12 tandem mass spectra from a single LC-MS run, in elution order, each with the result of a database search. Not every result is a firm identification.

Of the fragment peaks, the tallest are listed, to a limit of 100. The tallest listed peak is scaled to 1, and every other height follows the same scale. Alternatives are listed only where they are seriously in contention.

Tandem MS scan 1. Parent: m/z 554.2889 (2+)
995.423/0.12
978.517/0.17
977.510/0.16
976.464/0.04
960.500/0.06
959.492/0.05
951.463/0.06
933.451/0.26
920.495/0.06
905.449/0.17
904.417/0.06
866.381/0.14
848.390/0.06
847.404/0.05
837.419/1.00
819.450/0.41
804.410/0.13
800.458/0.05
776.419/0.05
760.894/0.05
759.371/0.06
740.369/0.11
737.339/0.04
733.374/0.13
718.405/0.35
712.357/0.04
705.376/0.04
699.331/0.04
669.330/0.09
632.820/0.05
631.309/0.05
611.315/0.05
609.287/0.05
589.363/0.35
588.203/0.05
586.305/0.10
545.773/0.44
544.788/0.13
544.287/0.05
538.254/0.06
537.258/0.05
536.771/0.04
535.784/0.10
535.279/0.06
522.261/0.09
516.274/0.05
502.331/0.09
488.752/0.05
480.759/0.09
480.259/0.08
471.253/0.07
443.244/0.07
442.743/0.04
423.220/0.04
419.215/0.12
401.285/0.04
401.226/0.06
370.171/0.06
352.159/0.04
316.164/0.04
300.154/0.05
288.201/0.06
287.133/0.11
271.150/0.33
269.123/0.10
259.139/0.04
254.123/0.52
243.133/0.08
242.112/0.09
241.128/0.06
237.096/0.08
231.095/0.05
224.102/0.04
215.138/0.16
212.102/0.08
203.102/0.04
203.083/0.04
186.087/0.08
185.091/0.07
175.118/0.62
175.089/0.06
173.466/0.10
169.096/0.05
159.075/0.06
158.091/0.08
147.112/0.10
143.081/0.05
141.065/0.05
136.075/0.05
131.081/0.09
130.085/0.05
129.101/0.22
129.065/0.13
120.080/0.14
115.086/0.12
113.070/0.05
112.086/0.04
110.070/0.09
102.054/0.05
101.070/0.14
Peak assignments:
m/z 175.12: y1 +R
m/z 522.26: y4 +FAE
m/z 669.33: y5 +F
m/z 740.37: y6 +A
m/z 837.42: y7 +P
m/z 419.22: y7^2
m/z 271.15: b2 +NR
m/z 586.31: b5 +PAF
m/z 733.37: b6 +F
m/z 804.41: b7 +A
m/z 933.45: b8 +E
m/z 158.09: y1-17
m/z 287.13: y2-17
m/z 488.75: y8-17^2
m/z 254.12: b2-17
m/z 705.38: a6
m/z 776.42: a7
m/z 545.77: precursor-17^2
m/z 316.16: int(PAF)
m/z 102.05: immonium E
m/z 112.09: immonium R-17
m/z 120.08: immonium F
Best hit: NRPAFFAER 99%
Modifications: none
Share of listed intensity explained: 41%
Organism: Labeo rohita
Likely co-fragmented peptide: GAGTTESTLIR (2+, m/z 553.30): b2 129.07, b3 186.09, y2 288.20, y3 401.29, y4 502.33, y5 589.36, y6 718.41, y7 819.45, y8 920.50

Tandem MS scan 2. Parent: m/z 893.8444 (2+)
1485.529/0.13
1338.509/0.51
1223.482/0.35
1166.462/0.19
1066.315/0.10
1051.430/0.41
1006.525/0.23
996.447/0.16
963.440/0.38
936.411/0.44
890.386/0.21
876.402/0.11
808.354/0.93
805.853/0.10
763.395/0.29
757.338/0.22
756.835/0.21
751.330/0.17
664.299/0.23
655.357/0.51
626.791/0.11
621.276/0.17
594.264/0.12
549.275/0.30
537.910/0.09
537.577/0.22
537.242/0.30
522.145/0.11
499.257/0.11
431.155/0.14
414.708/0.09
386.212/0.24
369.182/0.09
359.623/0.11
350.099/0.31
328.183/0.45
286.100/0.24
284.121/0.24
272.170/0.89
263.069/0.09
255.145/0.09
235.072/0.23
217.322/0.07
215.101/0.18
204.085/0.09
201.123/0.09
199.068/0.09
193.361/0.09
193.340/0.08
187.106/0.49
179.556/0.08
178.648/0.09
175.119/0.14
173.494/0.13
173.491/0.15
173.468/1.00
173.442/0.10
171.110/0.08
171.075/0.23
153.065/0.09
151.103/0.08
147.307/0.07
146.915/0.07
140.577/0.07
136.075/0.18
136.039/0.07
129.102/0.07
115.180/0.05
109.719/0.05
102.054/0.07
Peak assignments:
m/z 175.12: y1 +R
m/z 272.17: y2 +P
m/z 386.21: y3 +N
m/z 549.28: y4 +Y
m/z 664.30: y5 +D
m/z 751.33: y6 +S
m/z 808.35: y7 +G
m/z 936.41: y8 +Q
m/z 1051.43: y9 +D
m/z 1166.46: y10 +D
m/z 1223.48: y11 +G
m/z 1338.51: y12 +D
m/z 1485.53: y13 +M[Oxidation]
m/z 215.10: b2 +DV
m/z 255.15: y2-17
m/z 369.18: y3-17
m/z 284.12: b3-18
m/z 431.16: b4-18
m/z 187.11: a2
m/z 235.07: int(SM[Oxidation])
m/z 263.07: int(M[Oxidation]D)
m/z 350.10: int(SM[Oxidation]D)
m/z 136.08: immonium Y
Best hit: DVSM[Oxidation]DGDDQGSDYNPR 99%
Modifications: oxidation on M4
Share of listed intensity explained: 48%

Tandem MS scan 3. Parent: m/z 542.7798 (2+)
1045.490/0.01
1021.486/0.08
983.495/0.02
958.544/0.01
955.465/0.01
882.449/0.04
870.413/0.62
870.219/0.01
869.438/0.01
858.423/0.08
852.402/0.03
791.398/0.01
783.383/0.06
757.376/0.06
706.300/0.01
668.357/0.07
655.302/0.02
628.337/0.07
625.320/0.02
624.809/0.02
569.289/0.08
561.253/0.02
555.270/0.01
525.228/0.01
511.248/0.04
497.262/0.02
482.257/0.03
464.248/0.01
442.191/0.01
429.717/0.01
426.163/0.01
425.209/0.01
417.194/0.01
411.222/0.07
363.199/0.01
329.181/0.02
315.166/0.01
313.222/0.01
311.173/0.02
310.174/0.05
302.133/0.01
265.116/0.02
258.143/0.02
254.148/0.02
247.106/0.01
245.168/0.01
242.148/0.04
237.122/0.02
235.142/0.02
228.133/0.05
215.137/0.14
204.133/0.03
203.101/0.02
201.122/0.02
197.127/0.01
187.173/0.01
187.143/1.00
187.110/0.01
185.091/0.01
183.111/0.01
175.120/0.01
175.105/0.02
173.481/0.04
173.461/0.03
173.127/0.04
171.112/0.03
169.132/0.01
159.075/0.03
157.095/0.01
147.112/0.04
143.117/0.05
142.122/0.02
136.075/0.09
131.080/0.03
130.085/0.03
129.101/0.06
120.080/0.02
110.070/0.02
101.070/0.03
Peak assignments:
m/z 147.11: y1 +K
m/z 310.17: y2 +Y
m/z 411.22: y3 +T
m/z 482.26: y4 +A
m/z 569.29: y5 +S
m/z 668.36: y6 +V
m/z 783.38: y7 +D
m/z 870.41: y8 +S
m/z 983.50: y9 +I
m/z 215.14: b2 +TI
m/z 417.19: b4 +SD
m/z 129.10: y1-18
m/z 130.09: y1-17
m/z 464.25: y4-18
m/z 852.40: y8-18
m/z 197.13: b2-18
m/z 187.14: a2
m/z 131.08: int(SA-28)
m/z 159.08: int(SA)
m/z 173.13: int(IS-28)
m/z 183.11: int(IS-18)
m/z 201.12: int(IS)
m/z 237.12: int(TY-28)
m/z 247.11: int(TY-18)
m/z 258.14: int(VSA)
m/z 265.12: int(TY)
m/z 302.13: int(SDV)
m/z 136.08: immonium Y
Best hit: TISDVSATYK 99%
Modifications: none
Share of listed intensity explained: 69%

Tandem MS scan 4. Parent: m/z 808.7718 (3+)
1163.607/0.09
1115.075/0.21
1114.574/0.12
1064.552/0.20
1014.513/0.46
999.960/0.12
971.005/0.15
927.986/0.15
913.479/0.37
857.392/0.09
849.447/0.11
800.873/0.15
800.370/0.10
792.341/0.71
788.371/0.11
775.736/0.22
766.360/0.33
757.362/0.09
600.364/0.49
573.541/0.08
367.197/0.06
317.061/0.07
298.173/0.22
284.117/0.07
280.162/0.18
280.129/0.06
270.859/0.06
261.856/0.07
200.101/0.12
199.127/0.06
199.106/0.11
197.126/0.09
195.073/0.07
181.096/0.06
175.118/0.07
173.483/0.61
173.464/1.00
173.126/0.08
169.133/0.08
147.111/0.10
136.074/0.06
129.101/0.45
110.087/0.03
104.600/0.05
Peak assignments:
m/z 147.11: y1 +K
m/z 600.36: y5
m/z 913.48: y8 +PTD
m/z 971.01: y20^2
m/z 1014.51: y21^2 +S
m/z 1114.57: y23^2 +TV
m/z 775.74: y24^3 +P
m/z 197.13: b2 +VP
m/z 298.17: b3 +T
m/z 129.10: y1-18
m/z 280.16: b3-18
m/z 169.13: a2
m/z 1115.08: y23^2 M+1
Best hit: VPTVSSGTGPAGTTAVKPTDPLKDK 60%

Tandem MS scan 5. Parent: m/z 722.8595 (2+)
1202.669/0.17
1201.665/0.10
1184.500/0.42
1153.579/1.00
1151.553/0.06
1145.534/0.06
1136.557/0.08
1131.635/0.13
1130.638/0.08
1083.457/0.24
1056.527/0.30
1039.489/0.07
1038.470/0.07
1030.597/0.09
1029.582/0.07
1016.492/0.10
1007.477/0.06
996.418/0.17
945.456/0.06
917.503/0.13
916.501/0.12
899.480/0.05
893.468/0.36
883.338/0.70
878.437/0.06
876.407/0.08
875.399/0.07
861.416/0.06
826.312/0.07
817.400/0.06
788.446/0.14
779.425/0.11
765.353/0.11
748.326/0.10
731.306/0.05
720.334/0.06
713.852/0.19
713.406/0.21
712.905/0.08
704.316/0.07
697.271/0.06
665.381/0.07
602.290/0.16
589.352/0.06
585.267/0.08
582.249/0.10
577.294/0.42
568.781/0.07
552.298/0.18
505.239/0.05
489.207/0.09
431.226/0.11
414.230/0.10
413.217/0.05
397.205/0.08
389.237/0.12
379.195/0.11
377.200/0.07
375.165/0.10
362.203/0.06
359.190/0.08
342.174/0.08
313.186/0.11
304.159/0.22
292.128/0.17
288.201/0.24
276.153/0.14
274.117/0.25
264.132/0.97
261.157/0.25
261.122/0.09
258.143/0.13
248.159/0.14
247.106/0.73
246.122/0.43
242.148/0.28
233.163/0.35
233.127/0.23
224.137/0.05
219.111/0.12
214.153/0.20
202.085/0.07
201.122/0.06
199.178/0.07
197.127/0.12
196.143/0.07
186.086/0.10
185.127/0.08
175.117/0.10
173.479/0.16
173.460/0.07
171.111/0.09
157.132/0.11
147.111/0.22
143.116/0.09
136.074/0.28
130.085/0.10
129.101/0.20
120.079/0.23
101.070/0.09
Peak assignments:
m/z 147.11: y1 +K
m/z 276.15: y2 +E
m/z 389.24: y3 +L
m/z 552.30: y4 +Y
m/z 665.38: y5 +L
m/z 779.43: y6 +N
m/z 893.47: y7 +N
m/z 1056.53: y8 +Y
m/z 1153.58: y9 +P
m/z 577.29: y9^2
m/z 292.13: b2 +QY
m/z 129.10: y1-18
m/z 130.09: y1-17
m/z 258.14: y2-18
m/z 1136.56: y9-17
m/z 568.78: y9-17^2
m/z 274.12: b2-18
m/z 875.40: b7-18
m/z 1038.47: b8-18
m/z 1151.55: b9-18
m/z 101.07: a1
m/z 264.13: a2
m/z 713.85: precursor-18^2
m/z 342.17: int(NNL)
m/z 375.17: int(PYN)
m/z 489.21: int(PYNN)
m/z 505.24: int(YNNL)
m/z 602.29: int(PYNNL)
m/z 765.35: int(PYNNLY)
m/z 136.07: immonium Y
Best hit: QYPYNNLYLEK 99%
Modifications: none
Share of listed intensity explained: 39%
Organism: Labeo rohita
Likely co-fragmented peptide: IFTSIGEDYDER (2+, m/z 722.83): y1 175.12, b2 261.16, y2 304.16, b3 362.20, y4 582.25, y5 697.27, y6 826.31, y7 883.34, y8 996.42, y9 1083.46, y10 1184.50

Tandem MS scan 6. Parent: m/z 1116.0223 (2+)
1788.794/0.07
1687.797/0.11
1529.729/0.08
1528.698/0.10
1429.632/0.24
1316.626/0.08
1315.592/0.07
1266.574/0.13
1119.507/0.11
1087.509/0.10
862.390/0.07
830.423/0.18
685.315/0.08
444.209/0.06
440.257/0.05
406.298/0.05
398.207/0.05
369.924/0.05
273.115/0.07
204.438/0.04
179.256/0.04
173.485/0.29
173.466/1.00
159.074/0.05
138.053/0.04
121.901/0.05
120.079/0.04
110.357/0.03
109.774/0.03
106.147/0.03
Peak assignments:
m/z 1119.51: y10
m/z 1266.57: y11 +F
m/z 1429.63: y12 +Y
m/z 1528.70: y13 +V
m/z 1087.51: y20^2
m/z 159.07: b2 +GT
m/z 444.21: b5 +GEV
m/z 685.32: b8-18
m/z 120.08: immonium F
Best hit: GTGEVTGTVYFEQESDTSPVK 90%
Modifications: none
Share of listed intensity explained: 27%
Organism: Labeo rohita

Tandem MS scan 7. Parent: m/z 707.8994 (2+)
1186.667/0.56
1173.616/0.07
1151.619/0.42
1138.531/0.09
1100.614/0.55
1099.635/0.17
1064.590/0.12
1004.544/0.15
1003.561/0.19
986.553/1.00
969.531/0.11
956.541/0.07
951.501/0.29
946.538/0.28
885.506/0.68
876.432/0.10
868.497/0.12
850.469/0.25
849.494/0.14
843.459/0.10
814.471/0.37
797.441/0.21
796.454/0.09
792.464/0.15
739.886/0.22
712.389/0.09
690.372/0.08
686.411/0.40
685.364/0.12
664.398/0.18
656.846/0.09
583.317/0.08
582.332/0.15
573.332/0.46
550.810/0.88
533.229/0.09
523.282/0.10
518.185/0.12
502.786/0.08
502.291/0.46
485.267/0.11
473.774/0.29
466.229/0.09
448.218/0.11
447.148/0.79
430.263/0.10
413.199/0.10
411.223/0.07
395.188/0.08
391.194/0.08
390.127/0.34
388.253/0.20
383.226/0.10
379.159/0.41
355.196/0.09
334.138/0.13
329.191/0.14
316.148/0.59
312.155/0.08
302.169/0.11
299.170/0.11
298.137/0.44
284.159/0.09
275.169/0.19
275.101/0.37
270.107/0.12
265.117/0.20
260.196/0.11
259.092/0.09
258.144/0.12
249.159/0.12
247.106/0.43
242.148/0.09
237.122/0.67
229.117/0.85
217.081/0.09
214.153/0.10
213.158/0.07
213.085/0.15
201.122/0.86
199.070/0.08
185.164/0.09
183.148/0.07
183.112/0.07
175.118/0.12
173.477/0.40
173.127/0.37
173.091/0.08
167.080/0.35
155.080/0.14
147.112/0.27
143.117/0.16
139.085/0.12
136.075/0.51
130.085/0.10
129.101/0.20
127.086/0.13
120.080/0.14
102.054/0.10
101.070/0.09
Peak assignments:
m/z 147.11: y1 +K
m/z 275.17: y2 +Q
m/z 388.25: y3 +L
m/z 502.29: y4 +N
m/z 573.33: y5 +A
m/z 686.41: y6 +L
m/z 814.47: y7 +Q
m/z 885.51: y8 +A
m/z 986.55: y9 +T
m/z 1099.64: y10 +L
m/z 1186.67: y11 +S
m/z 229.12: b2 +VE
m/z 316.15: b3 +S
m/z 129.10: y1-18
m/z 130.09: y1-17
m/z 258.14: y2-17
m/z 485.27: y4-17
m/z 797.44: y7-17
m/z 969.53: y9-17
m/z 298.14: b3-18
m/z 411.22: b4-18
m/z 201.12: a2
m/z 284.16: int(SLT-18)
m/z 299.17: int(LAN)
m/z 302.17: int(SLT)
m/z 101.07: immonium Q
m/z 102.05: immonium E
Best hit: VESLTAQLANLQK 99%
Modifications: none
Share of listed intensity explained: 39%
Likely co-fragmented peptide: TYSLTGEQYILK (2+, m/z 708.37): y2 260.20, b2 265.12, y5 664.40, y8 951.50, y9 1064.59, y10 1151.62

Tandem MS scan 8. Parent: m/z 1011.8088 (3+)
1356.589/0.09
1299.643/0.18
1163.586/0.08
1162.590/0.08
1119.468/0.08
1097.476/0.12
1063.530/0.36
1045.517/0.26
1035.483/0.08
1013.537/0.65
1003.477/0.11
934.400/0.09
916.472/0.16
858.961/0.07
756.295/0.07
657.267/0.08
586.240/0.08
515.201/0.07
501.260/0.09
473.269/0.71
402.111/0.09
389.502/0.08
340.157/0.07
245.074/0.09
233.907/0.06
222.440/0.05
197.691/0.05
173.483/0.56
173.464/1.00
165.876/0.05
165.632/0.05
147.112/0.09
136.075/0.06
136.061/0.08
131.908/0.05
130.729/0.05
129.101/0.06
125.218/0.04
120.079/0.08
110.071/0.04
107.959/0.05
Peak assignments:
m/z 147.11: y1 +K
m/z 473.27: y5
m/z 916.47: y9
m/z 1063.53: y10 +F
m/z 1162.59: y11 +V
m/z 501.26: b5
m/z 934.40: b8 +SC[Carbamidomethyl]W
m/z 1097.48: b9 +Y
m/z 1356.59: b12 +TGT
m/z 129.10: y1-18
m/z 1045.52: y10-18
m/z 120.08: immonium F
m/z 136.08: immonium Y
m/z 1163.59: y11 M+1
Best hit: KGDTVSC[Carbamidomethyl]WYTGTLEDGTVFDTNIPASAK 90%
Modifications: carbamidomethylation on C7
Share of listed intensity explained: 37%

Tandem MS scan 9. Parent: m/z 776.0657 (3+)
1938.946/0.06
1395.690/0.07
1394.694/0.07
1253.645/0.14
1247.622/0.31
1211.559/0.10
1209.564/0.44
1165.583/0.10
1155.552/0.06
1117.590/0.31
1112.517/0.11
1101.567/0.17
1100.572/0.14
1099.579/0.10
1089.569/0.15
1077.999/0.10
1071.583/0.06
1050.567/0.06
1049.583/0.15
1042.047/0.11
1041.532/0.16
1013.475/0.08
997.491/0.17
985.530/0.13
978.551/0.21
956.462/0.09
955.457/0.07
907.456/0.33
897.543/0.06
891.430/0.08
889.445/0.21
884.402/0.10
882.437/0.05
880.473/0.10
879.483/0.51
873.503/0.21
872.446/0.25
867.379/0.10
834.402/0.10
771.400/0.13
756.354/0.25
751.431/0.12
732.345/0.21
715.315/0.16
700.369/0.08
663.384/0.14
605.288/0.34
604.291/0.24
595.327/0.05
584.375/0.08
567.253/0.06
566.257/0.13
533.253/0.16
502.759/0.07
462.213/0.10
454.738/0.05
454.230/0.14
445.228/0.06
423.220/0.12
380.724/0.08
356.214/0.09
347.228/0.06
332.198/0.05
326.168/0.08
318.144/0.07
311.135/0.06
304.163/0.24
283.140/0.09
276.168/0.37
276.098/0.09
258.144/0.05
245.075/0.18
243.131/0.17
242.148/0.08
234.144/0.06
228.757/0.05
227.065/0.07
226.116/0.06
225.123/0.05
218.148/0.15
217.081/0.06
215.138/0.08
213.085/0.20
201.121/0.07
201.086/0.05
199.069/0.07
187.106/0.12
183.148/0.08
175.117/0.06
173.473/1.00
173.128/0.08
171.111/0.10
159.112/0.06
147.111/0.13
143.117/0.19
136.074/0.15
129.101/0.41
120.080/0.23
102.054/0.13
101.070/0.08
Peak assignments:
m/z 147.11: y1 +K
m/z 423.22: y3 +FE
m/z 756.35: y6 +GFE
m/z 884.40: y7 +Q
m/z 997.49: y8 +L
m/z 1112.52: y9 +D
m/z 1209.56: y10 +P
m/z 605.29: y10^2
m/z 245.08: b2 +ED
m/z 907.46: b8
m/z 454.23: b8^2
m/z 502.76: b9^2 +P
m/z 1117.59: b10 +L
m/z 129.10: y1-18
m/z 258.14: y2-18
m/z 867.38: y7-17
m/z 227.07: b2-18
m/z 889.45: b8-18
m/z 445.23: b8-18^2
m/z 1099.58: b10-18
m/z 1100.57: b10-17
m/z 102.05: a1
m/z 217.08: a2
m/z 326.17: int(DPI)
m/z 663.38: int(PIRPQA)
m/z 101.07: immonium Q
m/z 120.08: immonium F
m/z 1101.57: b10-17 M+1
Best hit: EDPIRPQAPLPDLQGFEFEK 99%
Modifications: none
Share of listed intensity explained: 33%
Organism: Labeo rohita

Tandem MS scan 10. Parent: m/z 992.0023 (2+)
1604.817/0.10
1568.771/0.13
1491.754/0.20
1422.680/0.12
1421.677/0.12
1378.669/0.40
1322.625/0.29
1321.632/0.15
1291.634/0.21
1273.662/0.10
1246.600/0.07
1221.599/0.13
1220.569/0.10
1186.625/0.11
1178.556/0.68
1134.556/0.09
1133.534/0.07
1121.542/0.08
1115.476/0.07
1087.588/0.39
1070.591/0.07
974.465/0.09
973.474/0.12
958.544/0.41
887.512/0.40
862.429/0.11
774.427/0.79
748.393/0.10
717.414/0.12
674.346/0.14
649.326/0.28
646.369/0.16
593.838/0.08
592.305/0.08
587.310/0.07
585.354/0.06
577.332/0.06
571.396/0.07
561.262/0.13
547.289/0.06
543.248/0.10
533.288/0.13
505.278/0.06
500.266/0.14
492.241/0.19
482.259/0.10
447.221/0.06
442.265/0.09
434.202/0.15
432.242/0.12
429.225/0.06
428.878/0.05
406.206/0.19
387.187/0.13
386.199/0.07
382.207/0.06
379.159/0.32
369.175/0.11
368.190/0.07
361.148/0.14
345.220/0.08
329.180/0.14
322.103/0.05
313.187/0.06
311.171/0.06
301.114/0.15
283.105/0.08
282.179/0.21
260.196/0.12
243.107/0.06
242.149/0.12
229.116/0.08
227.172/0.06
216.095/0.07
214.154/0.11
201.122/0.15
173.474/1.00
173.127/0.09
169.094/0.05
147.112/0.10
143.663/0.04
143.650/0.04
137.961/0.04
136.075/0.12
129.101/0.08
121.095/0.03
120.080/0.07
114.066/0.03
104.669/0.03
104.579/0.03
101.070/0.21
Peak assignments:
m/z 147.11: y1 +K
m/z 406.21: y3 +MQ
m/z 505.28: y4 +V
m/z 592.31: y5 +S
m/z 649.33: y6 +G
m/z 748.39: y7 +V
m/z 862.43: y8 +N
m/z 1121.54: y10 +MQ
m/z 561.26: y10^2
m/z 1178.56: y11 +G
m/z 1291.63: y12 +I
m/z 1378.67: y13 +S
m/z 1491.75: y14 +L
m/z 1604.82: y15 +L
m/z 379.16: b3 +YSQ
m/z 492.24: b4 +L
m/z 129.10: y1-18
m/z 973.47: y9-17
m/z 361.15: b3-18
m/z 587.31: b5-18
m/z 674.35: b6-18
m/z 311.17: int(SQL-18)
m/z 329.18: int(SQL)
m/z 442.27: int(SQLL)
m/z 101.07: immonium Q
m/z 136.08: immonium Y
Best hit: YSQLLSIGMQNVGSVMQK 99%
Modifications: none
Share of listed intensity explained: 34%
Organism: Labeo rohita

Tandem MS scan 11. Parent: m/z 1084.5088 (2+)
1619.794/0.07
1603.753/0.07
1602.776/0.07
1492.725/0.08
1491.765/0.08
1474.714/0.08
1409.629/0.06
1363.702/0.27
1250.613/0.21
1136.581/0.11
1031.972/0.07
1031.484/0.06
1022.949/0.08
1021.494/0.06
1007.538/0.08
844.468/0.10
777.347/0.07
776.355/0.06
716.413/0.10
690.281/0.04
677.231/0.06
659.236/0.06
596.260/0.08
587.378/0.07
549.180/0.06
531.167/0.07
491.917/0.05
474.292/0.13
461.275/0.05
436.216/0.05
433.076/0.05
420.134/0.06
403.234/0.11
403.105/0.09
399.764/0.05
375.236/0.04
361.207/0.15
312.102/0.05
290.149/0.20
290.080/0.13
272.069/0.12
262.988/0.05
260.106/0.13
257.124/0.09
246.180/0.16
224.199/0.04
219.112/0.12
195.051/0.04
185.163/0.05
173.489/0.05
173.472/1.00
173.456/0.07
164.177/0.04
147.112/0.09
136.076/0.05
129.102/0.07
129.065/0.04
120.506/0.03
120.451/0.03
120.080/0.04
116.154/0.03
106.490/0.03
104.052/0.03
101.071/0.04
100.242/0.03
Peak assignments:
m/z 147.11: y1 +K
m/z 246.18: y2 +V
m/z 361.21: y3 +D
m/z 474.29: y4 +L
m/z 587.38: y5 +L
m/z 716.41: y6 +E
m/z 844.47: y7 +Q
m/z 1007.54: y8 +Y
m/z 1136.58: y9 +E
m/z 1250.61: y10 +N
m/z 1363.70: y11 +L
m/z 1491.77: y12 +Q
m/z 290.08: b2 +EC[Carbamidomethyl]
m/z 549.18: b4 +MQ
m/z 677.23: b5 +Q
m/z 129.10: y1-18
m/z 1602.78: y13-17
m/z 272.07: b2-18
m/z 403.11: b3-18
m/z 531.17: b4-18
m/z 659.24: b5-18
m/z 257.12: int(QQ)
m/z 260.11: int(MQ)
m/z 420.13: int(C[Carbamidomethyl]MQ)
m/z 101.07: immonium Q
m/z 104.05: immonium M
m/z 136.08: immonium Y
Best hit: EC[Carbamidomethyl]MQQQLNEYQELLDVK 99%
Modifications: carbamidomethylation on C2
Share of listed intensity explained: 45%

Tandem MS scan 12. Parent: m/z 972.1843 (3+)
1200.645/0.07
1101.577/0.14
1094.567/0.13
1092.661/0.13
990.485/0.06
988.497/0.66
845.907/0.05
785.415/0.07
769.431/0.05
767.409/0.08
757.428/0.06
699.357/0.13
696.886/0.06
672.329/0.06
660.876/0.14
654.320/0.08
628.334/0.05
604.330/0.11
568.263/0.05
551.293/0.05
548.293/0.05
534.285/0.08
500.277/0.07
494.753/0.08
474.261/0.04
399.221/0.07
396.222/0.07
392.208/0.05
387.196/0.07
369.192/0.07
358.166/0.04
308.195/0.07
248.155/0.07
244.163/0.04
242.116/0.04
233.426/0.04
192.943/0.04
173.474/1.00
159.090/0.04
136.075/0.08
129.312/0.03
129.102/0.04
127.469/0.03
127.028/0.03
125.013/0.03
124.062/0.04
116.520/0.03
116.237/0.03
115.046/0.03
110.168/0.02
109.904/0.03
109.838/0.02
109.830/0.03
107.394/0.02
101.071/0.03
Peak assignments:
m/z 248.16: y2 +TK
m/z 392.21: y4 +GS
m/z 534.29: y6 +AA
m/z 988.50: y11
m/z 494.75: y11^2
m/z 1101.58: y12 +L
m/z 551.29: y12^2
m/z 1200.65: y13 +V
m/z 628.33: b7
m/z 699.36: b8 +A
m/z 1094.57: b12
m/z 129.10: y1-18
m/z 159.09: y3-18^2
m/z 672.33: y14-17^2
m/z 845.91: y17-17^2
m/z 244.16: a3
m/z 358.17: int(SGNV)
m/z 396.22: int(PAVQ)
m/z 101.07: immonium Q
m/z 136.08: immonium Y
Best hit: LSAGADLAPAVQILAYC[Carbamidomethyl]VLPSGNVAAGSTK 90%
Modifications: carbamidomethylation on C17
Share of listed intensity explained: 41%

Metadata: The biological source of the sample is Labeo rohita. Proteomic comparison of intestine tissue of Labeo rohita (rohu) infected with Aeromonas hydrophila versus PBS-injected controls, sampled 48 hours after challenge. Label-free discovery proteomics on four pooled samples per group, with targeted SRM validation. Experimental condition: material: intestine tissue; treatment: vehicle (PBS injection); time: 48 hours post infection. Digested with trypsin. The mass spectrometer used was Orbitrap Fusion, with HCD as the fragmentation method.